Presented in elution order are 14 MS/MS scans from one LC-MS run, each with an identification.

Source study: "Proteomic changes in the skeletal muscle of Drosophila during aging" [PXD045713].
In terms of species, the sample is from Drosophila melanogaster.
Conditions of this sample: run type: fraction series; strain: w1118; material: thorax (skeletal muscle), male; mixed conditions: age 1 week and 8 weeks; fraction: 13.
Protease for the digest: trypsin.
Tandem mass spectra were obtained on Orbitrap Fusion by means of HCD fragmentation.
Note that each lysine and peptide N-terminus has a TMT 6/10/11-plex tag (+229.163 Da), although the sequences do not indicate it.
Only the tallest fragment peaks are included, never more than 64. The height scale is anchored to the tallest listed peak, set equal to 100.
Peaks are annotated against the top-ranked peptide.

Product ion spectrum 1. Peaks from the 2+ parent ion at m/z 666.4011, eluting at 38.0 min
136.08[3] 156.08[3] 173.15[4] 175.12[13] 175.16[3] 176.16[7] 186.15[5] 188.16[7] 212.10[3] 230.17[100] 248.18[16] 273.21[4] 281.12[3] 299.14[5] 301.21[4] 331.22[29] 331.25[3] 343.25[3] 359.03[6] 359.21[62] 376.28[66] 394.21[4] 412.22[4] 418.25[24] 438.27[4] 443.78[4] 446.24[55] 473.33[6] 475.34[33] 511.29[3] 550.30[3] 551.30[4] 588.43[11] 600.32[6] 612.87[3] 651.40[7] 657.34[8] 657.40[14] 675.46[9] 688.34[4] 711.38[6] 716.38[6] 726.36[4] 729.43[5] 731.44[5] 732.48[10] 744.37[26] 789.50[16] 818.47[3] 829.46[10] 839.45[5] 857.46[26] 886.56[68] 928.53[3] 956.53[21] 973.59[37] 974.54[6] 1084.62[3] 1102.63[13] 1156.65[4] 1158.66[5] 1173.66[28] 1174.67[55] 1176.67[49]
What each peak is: {"376.28": "y1 +K", "475.34": "y2 +V", "588.43": "y3 +I", "675.46": "y4 +S", "732.48": "y5 +G", "789.50": "y6 +G", "886.56": "y7 +P", "443.78": "y7²⁺", "973.59": "y8 +S", "359.21": "b1 +E", "446.24": "b2 +S", "600.32": "b4 +PG", "657.34": "b5 +G", "744.37": "b6 +S", "857.46": "b7 +I", "956.53": "b8 +V", "726.36": "b6-H2O", "839.45": "b7-H2O", "331.22": "a1", "418.25": "a2", "716.38": "a6", "829.46": "a7", "928.53": "a8", "657.40": "prec-H2O²⁺", "212.10": "internal-PGG", "299.14": "internal-SPGG", "412.22": "internal-PGGSI", "511.29": "internal-PGGSIV", "230.17": "whole tag"}
Proposed peptide: ESPGGSIVK
Assignment confidence: 99%
Other contenders: none found
Molecular formula: C53[13C]8H104N12[15N]2O18
Monoisotopic mass: 1330.7862 Da
Precursor mass error: +1.1 ppm

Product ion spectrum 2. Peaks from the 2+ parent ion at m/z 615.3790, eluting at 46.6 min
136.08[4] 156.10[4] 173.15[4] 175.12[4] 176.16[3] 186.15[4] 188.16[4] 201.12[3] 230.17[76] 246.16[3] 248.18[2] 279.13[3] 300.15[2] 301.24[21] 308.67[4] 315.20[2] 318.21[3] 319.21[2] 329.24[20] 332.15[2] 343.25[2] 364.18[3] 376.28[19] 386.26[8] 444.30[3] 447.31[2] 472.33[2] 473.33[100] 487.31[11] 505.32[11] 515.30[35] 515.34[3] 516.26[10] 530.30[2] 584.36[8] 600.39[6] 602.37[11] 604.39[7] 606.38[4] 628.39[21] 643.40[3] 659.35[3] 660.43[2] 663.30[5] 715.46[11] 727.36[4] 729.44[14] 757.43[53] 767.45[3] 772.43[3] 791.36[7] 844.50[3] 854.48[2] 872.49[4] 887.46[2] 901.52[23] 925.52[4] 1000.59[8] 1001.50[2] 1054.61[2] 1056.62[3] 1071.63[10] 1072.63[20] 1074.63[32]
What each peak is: {"376.28": "y1 +K", "473.33": "y2 +P", "602.37": "y3 +E", "715.46": "y4 +L", "844.50": "y5 +E", "901.52": "y6 +G", "329.24": "b1 +V", "386.26": "b2 +G", "515.30": "b3 +E", "628.39": "b4 +L", "757.43": "b5 +E", "854.48": "b6 +P", "584.36": "y3-H2O", "301.24": "a1", "487.31": "a3", "600.39": "a4", "729.44": "a5", "606.38": "prec-H2O²⁺", "300.15": "internal-GEL", "230.17": "whole tag"}
Proposed peptide: VGELEPK
Assignment confidence: 99%
Other contenders: none found
Molecular formula: C50[13C]8H98N10[15N]2O16
Monoisotopic mass: 1228.7433 Da
Precursor mass error: +0.1 ppm

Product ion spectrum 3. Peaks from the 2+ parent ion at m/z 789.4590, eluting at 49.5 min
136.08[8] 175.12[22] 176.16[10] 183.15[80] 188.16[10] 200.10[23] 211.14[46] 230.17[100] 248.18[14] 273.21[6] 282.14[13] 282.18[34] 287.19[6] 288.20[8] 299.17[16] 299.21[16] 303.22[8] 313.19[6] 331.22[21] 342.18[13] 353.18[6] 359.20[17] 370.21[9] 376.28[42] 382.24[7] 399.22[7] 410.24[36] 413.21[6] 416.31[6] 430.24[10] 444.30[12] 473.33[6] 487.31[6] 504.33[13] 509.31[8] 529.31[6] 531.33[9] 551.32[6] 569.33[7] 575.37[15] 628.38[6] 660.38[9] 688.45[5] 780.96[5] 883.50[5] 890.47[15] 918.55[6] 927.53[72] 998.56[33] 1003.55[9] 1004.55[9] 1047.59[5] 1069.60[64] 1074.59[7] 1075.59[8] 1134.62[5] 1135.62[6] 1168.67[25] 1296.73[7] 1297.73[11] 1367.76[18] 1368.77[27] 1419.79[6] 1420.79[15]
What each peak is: {"376.28": "y1 +K", "504.33": "y2 +Q", "575.37": "y3 +A", "688.45": "y4 +L", "918.55": "y6 +ET", "1047.59": "y7 +E", "1134.62": "y8 +S", "331.22": "b1 +T", "444.30": "b2 +I", "531.33": "b3 +S", "660.38": "b4 +E", "890.47": "b6 +ET", "1003.55": "b7 +L", "1074.59": "b8 +A", "487.31": "y2-NH3", "303.22": "a1", "416.31": "a2", "230.17": "whole tag", "1004.55": "b7 M+1", "1075.59": "b8 M+1", "1135.62": "y8 M+1"}
Proposed peptide: TISEETLAQK
Assignment confidence: 99%
Other contenders: none found
Molecular formula: C63[13C]8H122N14[15N]2O23
Monoisotopic mass: 1576.9078 Da
Precursor mass error: -2.7 ppm

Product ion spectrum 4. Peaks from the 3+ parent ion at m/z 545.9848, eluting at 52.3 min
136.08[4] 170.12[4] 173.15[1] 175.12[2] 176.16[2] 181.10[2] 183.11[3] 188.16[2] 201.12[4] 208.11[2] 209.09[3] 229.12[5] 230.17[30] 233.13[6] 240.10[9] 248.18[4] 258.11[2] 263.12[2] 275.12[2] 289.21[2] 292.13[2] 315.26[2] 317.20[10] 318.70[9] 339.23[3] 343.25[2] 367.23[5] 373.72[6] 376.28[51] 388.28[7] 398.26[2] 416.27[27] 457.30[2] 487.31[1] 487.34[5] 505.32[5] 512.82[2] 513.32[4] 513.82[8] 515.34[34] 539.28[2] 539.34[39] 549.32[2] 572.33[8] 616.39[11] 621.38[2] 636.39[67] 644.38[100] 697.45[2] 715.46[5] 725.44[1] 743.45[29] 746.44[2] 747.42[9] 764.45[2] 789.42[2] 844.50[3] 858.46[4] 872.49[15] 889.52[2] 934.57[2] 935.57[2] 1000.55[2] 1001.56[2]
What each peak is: {"376.28": "y1 +K", "539.34": "y2 +Y", "636.39": "y3 +P", "318.70": "y3²⁺", "764.45": "y4 +Q", "317.20": "b1 +S", "416.27": "b2 +V", "515.34": "b3 +V", "644.38": "b4 +E", "743.45": "b5 +V", "872.49": "b6 +E", "1000.55": "b7 +Q", "746.44": "y4-H2O", "747.42": "y4-NH3", "398.26": "b2-H2O", "725.44": "b5-H2O", "289.21": "a1", "388.28": "a2", "487.34": "a3", "616.39": "a4", "715.46": "a5", "844.50": "a6", "201.12": "internal-VE-CO", "229.12": "internal-VE", "240.10": "internal-EQ-H2O", "258.11": "internal-EQ", "136.08": "imm Y", "230.17": "whole tag", "1001.56": "b7 M+1"}
Proposed peptide: SVVEVEQPYK
Assignment confidence: 99%
Other contenders: none found
Molecular formula: C69[13C]8H124N14[15N]2O22
Monoisotopic mass: 1634.9285 Da
Precursor mass error: +2.5 ppm

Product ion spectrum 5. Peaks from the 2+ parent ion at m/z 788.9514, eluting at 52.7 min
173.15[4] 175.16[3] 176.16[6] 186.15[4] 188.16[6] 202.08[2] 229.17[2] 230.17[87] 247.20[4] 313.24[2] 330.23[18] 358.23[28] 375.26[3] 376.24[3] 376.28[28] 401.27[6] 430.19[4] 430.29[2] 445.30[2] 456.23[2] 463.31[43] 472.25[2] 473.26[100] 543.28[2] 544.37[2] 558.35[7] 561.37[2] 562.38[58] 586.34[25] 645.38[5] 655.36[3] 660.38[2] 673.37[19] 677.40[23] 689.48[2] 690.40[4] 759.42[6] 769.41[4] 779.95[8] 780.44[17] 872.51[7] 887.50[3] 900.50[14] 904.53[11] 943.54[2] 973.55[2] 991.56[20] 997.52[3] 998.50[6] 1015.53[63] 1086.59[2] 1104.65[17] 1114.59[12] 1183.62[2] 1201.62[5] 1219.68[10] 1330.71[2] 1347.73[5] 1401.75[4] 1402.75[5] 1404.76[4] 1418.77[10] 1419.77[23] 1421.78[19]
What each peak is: {"376.28": "y1 +K", "463.31": "y2 +S", "562.38": "y3 +V", "677.40": "y4 +D", "904.53": "y6 +NL", "991.56": "y7 +S", "1104.65": "y8 +L", "1219.68": "y9 +D", "358.23": "b1 +Q", "473.26": "b2 +D", "586.34": "b3 +L", "673.37": "b4 +S", "900.50": "b6 +NL", "1015.53": "b7 +D", "1114.59": "b8 +V", "1201.62": "b9 +S", "445.30": "y2-H2O", "544.37": "y3-H2O", "660.38": "y4-NH3", "887.50": "y6-NH3", "973.55": "y7-H2O", "456.23": "b2-NH3", "655.36": "b4-H2O", "769.41": "b5-H2O", "997.52": "b7-H2O", "998.50": "b7-NH3", "1183.62": "b9-H2O", "330.23": "a1", "558.35": "a3", "645.38": "a4", "872.51": "a6", "779.95": "prec-H2O²⁺", "780.44": "prec-NH3²⁺", "202.08": "internal-SN", "430.19": "internal-DLSN", "230.17": "whole tag"}
Proposed peptide: QDLSNLDVSK
Assignment confidence: 99%
Other contenders: none found
Molecular formula: C62[13C]8H119N15[15N]2O23
Monoisotopic mass: 1575.8874 Da
Precursor mass error: +0.5 ppm

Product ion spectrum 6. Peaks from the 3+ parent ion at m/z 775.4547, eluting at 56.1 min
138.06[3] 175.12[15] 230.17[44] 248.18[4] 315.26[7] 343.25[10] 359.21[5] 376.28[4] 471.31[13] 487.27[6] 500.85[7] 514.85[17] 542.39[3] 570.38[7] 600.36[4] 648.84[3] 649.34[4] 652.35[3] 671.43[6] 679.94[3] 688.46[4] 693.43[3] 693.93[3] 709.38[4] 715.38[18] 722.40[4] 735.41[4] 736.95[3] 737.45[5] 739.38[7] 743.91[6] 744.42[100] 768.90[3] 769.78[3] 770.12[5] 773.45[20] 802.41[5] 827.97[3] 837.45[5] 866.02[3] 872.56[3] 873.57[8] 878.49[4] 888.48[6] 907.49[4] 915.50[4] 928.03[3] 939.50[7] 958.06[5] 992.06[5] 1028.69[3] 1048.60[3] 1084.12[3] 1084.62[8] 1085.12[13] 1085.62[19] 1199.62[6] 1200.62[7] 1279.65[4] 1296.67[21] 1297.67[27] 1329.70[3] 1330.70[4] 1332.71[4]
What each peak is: {"175.12": "y1 +R", "652.35": "y6", "739.38": "y7 +S", "939.50": "y9 +SI", "1199.62": "y11 +PY", "1296.67": "y12 +P", "648.84": "y12²⁺", "343.25": "b1 +L", "471.31": "b2 +Q", "570.38": "b3 +V", "671.43": "b4 +T", "1028.69": "b5 +K", "514.85": "b5²⁺", "693.43": "b8²⁺ +PPY", "736.95": "b9²⁺ +S", "1279.65": "y12-NH3", "315.26": "a1", "542.39": "a3", "769.78": "prec-NH3³⁺", "230.17": "whole tag", "649.34": "y12²⁺ M+1", "693.93": "b8²⁺ M+1", "737.45": "b9²⁺ M+1", "770.12": "prec-NH3³⁺ M+1", "1200.62": "y11 M+1", "1297.67": "y12 M+1"}
Proposed peptide: LQVTKPPYSISGPSHVR
Assignment confidence: 99%
Other contenders: none found
Molecular formula: C100[13C]8H176N26[15N]2O28
Monoisotopic mass: 2323.3418 Da
Precursor mass error: +0.2 ppm

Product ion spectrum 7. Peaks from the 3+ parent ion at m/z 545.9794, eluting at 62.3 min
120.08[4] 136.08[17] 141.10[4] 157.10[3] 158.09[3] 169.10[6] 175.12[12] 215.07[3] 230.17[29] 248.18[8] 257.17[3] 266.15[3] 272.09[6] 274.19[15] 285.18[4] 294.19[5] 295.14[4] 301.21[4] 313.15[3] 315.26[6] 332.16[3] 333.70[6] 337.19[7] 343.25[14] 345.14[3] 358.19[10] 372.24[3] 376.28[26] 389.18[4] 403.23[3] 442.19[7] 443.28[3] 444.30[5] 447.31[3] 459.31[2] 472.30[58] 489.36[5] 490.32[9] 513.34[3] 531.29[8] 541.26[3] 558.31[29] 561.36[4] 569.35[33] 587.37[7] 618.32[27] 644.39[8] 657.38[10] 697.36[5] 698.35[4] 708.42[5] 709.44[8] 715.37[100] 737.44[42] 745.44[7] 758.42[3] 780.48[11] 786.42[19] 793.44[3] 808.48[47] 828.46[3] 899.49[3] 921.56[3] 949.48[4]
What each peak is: {"175.12": "y1 +R", "274.19": "y2 +V", "403.23": "y3 +E", "531.29": "y4 +Q", "266.15": "y4²⁺", "618.32": "y5 +S", "715.37": "y6 +P", "358.19": "y6²⁺", "828.46": "y7 +I", "899.49": "y8 +A", "343.25": "b1 +I", "472.30": "b2 +E", "569.35": "b3 +P", "737.44": "b5 +PA", "808.48": "b6 +A", "921.56": "b7 +I", "158.09": "y1-NH3", "697.36": "y6-H2O", "698.35": "y6-NH3", "315.26": "a1", "444.30": "a2", "709.44": "a5", "780.48": "a6", "141.10": "internal-PA-CO", "169.10": "internal-PA", "295.14": "internal-PSQ-H2O", "313.15": "internal-PSQ", "337.19": "internal-PPAA", "345.14": "internal-SQE", "442.19": "internal-PSQE", "541.26": "internal-PSQEV", "230.17": "whole tag"}
Proposed peptide: IEPPAAIPSQEVR
Assignment confidence: 99%
Other contenders: none found
Molecular formula: C70[13C]4H123N18[15N]O22
Monoisotopic mass: 1634.9195 Da
Precursor mass error: -1.9 ppm

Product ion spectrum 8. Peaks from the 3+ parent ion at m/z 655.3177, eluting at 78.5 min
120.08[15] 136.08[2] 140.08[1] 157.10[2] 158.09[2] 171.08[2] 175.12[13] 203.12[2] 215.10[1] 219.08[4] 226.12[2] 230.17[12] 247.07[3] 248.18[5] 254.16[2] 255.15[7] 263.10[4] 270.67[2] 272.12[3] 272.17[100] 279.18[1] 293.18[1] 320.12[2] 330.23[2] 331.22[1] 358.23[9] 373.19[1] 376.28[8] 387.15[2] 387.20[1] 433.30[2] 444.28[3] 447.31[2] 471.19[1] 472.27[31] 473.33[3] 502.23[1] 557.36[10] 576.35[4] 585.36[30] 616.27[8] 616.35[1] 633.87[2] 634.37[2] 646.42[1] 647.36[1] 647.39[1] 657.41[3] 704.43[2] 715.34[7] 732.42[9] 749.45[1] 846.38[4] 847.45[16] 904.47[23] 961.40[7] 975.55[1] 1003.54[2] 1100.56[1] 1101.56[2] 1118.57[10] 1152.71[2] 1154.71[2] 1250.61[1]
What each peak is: {"175.12": "y1 +R", "272.17": "y2 +P", "387.20": "y3 +D", "502.23": "y4 +D", "616.27": "y5 +N", "715.34": "y6 +V", "846.38": "y7 +M", "961.40": "y8 +D", "358.23": "b1 +Q", "472.27": "b2 +N", "585.36": "b3 +L", "732.42": "b4 +F", "847.45": "b5 +D", "904.47": "b6 +G", "1003.54": "b7 +V", "1118.57": "b8 +D", "158.09": "y1-NH3", "254.16": "y2-H2O", "255.15": "y2-NH3", "1100.56": "b8-H2O", "330.23": "a1", "444.28": "a2", "557.36": "a3", "704.43": "a4", "975.55": "a7", "157.10": "internal-GV", "215.10": "internal-VD", "219.08": "internal-DM-CO", "247.07": "internal-DM", "263.10": "internal-FD", "272.12": "internal-DGV", "320.12": "internal-FDG", "387.15": "internal-DGVD", "120.08": "imm F", "230.17": "whole tag", "1101.56": "b8-H2O M+1"}
Proposed peptide: QNLFDGVDMVNDDPR
Assignment confidence: 99%
Other contenders: none found
Molecular formula: C80[13C]4H131N22[15N]O29S
Monoisotopic mass: 1962.9308 Da
Precursor mass error: +0.2 ppm

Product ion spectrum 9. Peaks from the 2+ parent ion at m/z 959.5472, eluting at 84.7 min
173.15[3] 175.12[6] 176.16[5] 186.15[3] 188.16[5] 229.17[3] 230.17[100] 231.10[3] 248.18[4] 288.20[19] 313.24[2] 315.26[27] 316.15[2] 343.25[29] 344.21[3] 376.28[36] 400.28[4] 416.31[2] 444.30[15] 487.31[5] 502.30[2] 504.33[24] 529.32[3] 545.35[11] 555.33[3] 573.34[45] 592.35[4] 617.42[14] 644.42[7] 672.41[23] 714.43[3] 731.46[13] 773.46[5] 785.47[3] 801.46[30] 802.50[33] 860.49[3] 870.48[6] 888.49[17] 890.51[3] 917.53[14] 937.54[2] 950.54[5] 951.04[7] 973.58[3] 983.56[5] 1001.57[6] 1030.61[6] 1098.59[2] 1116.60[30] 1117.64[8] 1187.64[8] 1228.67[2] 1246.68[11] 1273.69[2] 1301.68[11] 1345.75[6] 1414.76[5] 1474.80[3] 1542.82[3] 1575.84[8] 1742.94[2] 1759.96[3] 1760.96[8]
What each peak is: {"376.28": "y1 +K", "504.33": "y2 +Q", "617.42": "y3 +L", "731.46": "y4 +N", "802.50": "y5 +A", "917.53": "y6 +D", "1030.61": "y7 +L", "1117.64": "y8 +S", "1246.68": "y9 +E", "1345.75": "y10 +V", "1474.80": "y11 +E", "1575.84": "y12 +T", "343.25": "b1 +I", "444.30": "b2 +T", "573.34": "b3 +E", "672.41": "b4 +V", "801.46": "b5 +E", "888.49": "b6 +S", "1001.57": "b7 +L", "1116.60": "b8 +D", "1187.64": "b9 +A", "1301.68": "b10 +N", "1414.76": "b11 +L", "1542.82": "b12 +Q", "487.31": "y2-NH3", "714.43": "y4-NH3", "785.47": "y5-NH3", "1228.67": "y9-H2O", "555.33": "b3-H2O", "870.48": "b6-H2O", "983.56": "b7-H2O", "1098.59": "b8-H2O", "315.26": "a1", "416.31": "a2", "545.35": "a3", "644.42": "a4", "773.46": "a5", "860.49": "a6", "973.58": "a7", "1273.69": "a10", "950.54": "prec-H2O²⁺", "951.04": "prec-NH3²⁺", "231.10": "internal-TE", "316.15": "internal-VES", "230.17": "whole tag"}
Proposed peptide: ITEVESLDANLQK
Assignment confidence: 99%
Other contenders: none found
Molecular formula: C78[13C]8H146N18[15N]2O28
Monoisotopic mass: 1917.0825 Da
Precursor mass error: -1.4 ppm

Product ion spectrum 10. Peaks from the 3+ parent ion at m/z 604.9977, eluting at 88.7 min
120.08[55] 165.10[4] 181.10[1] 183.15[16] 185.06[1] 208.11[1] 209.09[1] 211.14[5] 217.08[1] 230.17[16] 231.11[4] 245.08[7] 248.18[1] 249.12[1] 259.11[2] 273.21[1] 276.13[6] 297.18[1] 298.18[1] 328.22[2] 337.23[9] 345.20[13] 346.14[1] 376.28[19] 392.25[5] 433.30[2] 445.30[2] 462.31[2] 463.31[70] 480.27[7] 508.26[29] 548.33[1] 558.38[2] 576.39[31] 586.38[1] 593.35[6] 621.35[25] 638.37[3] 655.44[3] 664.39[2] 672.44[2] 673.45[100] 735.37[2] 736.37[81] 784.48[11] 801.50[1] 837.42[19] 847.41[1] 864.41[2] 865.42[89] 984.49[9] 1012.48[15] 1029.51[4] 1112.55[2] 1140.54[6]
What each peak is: {"376.28": "y1 +K", "463.31": "y2 +S", "576.39": "y3 +L", "673.45": "y4 +P", "337.23": "y4²⁺", "801.50": "y5 +Q", "345.20": "b1 +D", "508.26": "b2 +Y", "621.35": "b3 +I", "736.37": "b4 +D", "865.42": "b5 +E", "1012.48": "b6 +F", "1140.54": "b7 +Q", "445.30": "y2-H2O", "558.38": "y3-H2O", "655.44": "y4-H2O", "328.22": "y4-H2O²⁺", "784.48": "y5-NH3", "392.25": "y5-H2O²⁺", "847.41": "b5-H2O", "480.27": "a2", "593.35": "a3", "837.42": "a5", "984.49": "a6", "1112.55": "a7", "183.15": "internal-PL-CO", "211.14": "internal-PL", "217.08": "internal-DE-CO", "245.08": "internal-DE", "276.13": "internal-FQ", "298.18": "internal-PLS", "120.08": "imm F", "230.17": "whole tag"}
Proposed peptide: DYIDEFQPLSK
Assignment confidence: 99%
Other contenders: none found
Molecular formula: C78[13C]8H131N15[15N]2O25
Monoisotopic mass: 1811.9711 Da
Precursor mass error: +0.1 ppm

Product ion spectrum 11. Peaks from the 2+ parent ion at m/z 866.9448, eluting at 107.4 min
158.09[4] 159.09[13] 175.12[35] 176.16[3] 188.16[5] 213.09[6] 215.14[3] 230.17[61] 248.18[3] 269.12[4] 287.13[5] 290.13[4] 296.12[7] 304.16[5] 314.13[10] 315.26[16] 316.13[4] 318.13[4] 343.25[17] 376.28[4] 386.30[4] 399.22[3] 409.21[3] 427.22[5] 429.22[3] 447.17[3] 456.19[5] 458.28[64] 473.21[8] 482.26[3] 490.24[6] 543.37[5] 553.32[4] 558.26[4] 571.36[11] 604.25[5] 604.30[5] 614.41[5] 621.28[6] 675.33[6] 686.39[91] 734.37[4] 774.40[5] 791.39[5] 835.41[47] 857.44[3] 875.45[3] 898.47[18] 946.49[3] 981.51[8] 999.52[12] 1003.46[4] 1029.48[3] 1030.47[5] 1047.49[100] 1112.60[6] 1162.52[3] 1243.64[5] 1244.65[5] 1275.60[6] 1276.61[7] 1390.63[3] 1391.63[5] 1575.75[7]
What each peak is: {"175.12": "y1 +R", "304.16": "y2 +E", "490.24": "y3 +W", "621.28": "y4 +M", "734.37": "y5 +I", "835.41": "y6 +T", "1047.49": "y8 +PD", "1162.52": "y9 +D", "1275.60": "y10 +I", "1390.63": "y11 +D", "343.25": "b1 +L", "458.28": "b2 +D", "571.36": "b3 +I", "686.39": "b4 +D", "898.47": "b6 +PD", "999.52": "b7 +T", "1112.60": "b8 +I", "1243.64": "b9 +M", "158.09": "y1-NH3", "287.13": "y2-NH3", "473.21": "y3-NH3", "604.25": "y4-NH3", "409.21": "y6-H2O²⁺", "1029.48": "y8-H2O", "1030.47": "y8-NH3", "981.51": "b7-H2O", "315.26": "a1", "543.37": "a3", "213.09": "internal-DP", "215.14": "internal-TI", "290.13": "internal-MW-CO", "296.12": "internal-PDT-H2O", "314.13": "internal-PDT", "316.13": "internal-WE", "318.13": "internal-MW", "427.22": "internal-PDTI", "447.17": "internal-MWE", "558.26": "internal-PDTIM", "159.09": "imm W", "230.17": "whole tag", "1244.65": "b9 M+1", "1276.61": "y10 M+1", "1391.63": "y11 M+1"}
Proposed peptide: LDIDPDTIMWER
Assignment confidence: 99%
Other contenders: none found
Molecular formula: C74[13C]4H122N17[15N]O24S
Monoisotopic mass: 1731.8705 Da
Precursor mass error: +2.6 ppm

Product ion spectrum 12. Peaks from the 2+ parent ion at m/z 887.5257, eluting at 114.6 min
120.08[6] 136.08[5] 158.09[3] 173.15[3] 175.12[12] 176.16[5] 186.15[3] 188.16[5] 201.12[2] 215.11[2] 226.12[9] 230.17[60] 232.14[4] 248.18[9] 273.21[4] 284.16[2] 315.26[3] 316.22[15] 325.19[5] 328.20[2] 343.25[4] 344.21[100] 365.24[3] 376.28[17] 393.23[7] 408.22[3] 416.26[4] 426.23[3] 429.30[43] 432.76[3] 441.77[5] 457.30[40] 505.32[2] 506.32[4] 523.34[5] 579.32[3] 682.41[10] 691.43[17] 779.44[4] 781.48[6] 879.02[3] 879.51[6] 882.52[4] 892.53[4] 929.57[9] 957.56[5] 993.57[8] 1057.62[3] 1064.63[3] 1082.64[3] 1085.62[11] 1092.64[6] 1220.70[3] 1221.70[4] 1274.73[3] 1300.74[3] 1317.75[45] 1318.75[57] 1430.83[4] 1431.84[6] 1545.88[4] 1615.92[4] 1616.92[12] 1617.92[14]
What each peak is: {"175.12": "y1 +R", "232.14": "y2 +G", "416.26": "y4 +AL", "579.32": "y5 +Y", "779.44": "y7 +SL", "892.53": "y8 +L", "993.57": "y9 +T", "1092.64": "y10 +V", "1220.70": "y11 +Q", "1317.75": "y12 +P", "1430.83": "y13 +I", "344.21": "b1 +N", "457.30": "b2 +I", "682.41": "b4 +PQ", "781.48": "b5 +V", "882.52": "b6 +T", "1082.64": "b8 +LS", "158.09": "y1-NH3", "215.11": "y2-NH3", "328.20": "y3-NH3", "1064.63": "b8-H2O", "316.22": "a1", "429.30": "a2", "879.02": "prec-NH3²⁺", "201.12": "internal-VT", "226.12": "internal-PQ", "325.19": "internal-PQV", "426.23": "internal-PQVT", "136.08": "imm Y", "230.17": "whole tag", "879.51": "prec-NH3²⁺ M+1", "1221.70": "y11 M+1", "1318.75": "y12 M+1", "1431.84": "y13 M+1"}
Proposed peptide: NIPQVTLSLYALGR
Assignment confidence: 99%
Other contenders: none found
Molecular formula: C78[13C]4H137N20[15N]O22
Monoisotopic mass: 1773.0352 Da
Precursor mass error: +1.0 ppm

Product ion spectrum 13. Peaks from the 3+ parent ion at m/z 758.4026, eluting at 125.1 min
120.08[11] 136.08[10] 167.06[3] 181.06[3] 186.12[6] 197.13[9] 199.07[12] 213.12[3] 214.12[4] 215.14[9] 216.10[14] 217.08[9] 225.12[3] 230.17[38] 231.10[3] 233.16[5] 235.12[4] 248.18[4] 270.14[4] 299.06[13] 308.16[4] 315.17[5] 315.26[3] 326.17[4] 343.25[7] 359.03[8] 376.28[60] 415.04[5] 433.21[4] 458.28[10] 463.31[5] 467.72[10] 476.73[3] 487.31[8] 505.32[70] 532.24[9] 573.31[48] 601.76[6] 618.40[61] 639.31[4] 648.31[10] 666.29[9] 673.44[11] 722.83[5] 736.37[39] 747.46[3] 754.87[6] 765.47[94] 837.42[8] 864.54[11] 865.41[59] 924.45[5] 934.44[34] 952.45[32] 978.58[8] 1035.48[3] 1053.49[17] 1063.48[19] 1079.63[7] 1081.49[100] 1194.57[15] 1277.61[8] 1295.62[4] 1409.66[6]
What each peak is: {"376.28": "y1 +K", "505.32": "y2 +E", "618.40": "y3 +L", "765.47": "y4 +F", "864.54": "y5 +V", "978.58": "y6 +N", "1079.63": "y7 +T", "343.25": "b1 +L", "458.28": "b2 +D", "573.31": "b3 +D", "736.37": "b4 +Y", "865.41": "b5 +E", "952.45": "b6 +S", "1081.49": "b7 +E", "1194.57": "b8 +I", "1295.62": "b9 +T", "1409.66": "b10 +N", "487.31": "y2-H2O", "747.46": "y4-H2O", "934.44": "b6-H2O", "1063.48": "b7-H2O", "1277.61": "b9-H2O", "315.26": "a1", "837.42": "a5", "924.45": "a6", "1053.49": "a7", "186.12": "internal-NV-CO", "197.13": "internal-IT-H2O", "199.07": "internal-ES-H2O", "214.12": "internal-NV", "215.14": "internal-IT", "216.10": "internal-TN", "217.08": "internal-ES", "315.17": "internal-TNV", "120.08": "imm F", "136.08": "imm Y", "230.17": "whole tag"}
Proposed peptide: LDDYESEITNVFLEK
Assignment confidence: 99%
Other contenders: none found
Molecular formula: C97[13C]8H163N19[15N]2O34
Monoisotopic mass: 2272.1880 Da
Precursor mass error: -0.9 ppm

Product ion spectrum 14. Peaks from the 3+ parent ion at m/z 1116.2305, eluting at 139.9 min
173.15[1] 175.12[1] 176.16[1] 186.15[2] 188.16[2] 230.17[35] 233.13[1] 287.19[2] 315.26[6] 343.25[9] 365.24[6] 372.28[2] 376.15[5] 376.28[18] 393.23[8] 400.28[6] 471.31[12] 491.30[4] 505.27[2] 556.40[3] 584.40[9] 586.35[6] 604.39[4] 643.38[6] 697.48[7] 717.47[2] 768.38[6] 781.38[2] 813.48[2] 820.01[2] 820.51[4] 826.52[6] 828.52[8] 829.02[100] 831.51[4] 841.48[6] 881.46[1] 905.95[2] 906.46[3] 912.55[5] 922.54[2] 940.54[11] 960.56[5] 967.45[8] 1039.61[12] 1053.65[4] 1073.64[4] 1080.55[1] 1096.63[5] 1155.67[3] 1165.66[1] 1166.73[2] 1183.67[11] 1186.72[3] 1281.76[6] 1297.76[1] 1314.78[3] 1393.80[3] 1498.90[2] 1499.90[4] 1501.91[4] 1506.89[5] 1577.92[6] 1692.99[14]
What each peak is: {"175.12": "y1 +R", "505.27": "y5", "781.38": "y7 +FE", "967.45": "y9 +GE", "905.95": "y14²⁺", "393.23": "b1 +Y", "768.38": "b4 +PYD", "881.46": "b5 +L", "1080.55": "b8 +AGA", "365.24": "a1", "230.17": "whole tag", "906.46": "y14²⁺ M+1"}
Proposed peptide: YPYDLAGAVLEDIKEEDGEFEVGSSR
Assignment confidence: 90%
Other contenders: none found
Molecular formula: C143[13C]8H230N32[15N]2O51
Monoisotopic mass: 3345.6658 Da
Precursor mass error: +1.1 ppm